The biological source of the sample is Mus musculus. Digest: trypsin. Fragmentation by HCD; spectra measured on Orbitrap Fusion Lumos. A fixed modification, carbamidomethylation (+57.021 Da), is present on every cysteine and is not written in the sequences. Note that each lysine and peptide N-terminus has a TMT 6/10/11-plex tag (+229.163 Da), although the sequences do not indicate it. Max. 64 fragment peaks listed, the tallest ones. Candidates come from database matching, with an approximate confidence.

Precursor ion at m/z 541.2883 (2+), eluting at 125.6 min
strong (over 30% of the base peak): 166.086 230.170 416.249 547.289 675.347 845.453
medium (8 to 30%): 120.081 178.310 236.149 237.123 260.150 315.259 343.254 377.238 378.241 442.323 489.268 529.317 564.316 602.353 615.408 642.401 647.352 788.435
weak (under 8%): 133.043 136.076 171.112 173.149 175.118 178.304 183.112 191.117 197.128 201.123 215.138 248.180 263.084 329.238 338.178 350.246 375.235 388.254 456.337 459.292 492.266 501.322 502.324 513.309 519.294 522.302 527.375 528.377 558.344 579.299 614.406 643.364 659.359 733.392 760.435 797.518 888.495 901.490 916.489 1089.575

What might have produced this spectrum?
WMQLGAF - 0.98

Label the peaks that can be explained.
166.086  y1
237.123  y2
416.249  b1
547.289  b2
675.347  b3
788.435  b4
845.453  b5
916.489  b6
388.254  a1
519.294  a2
647.352  a3
760.435  a4
888.495  a6
171.112  int LG
120.081  imm(F)
230.170  intact tag

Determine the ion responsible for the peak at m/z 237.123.
m/z 237.123 is y2: the last 2 residues (AF), charge 1+.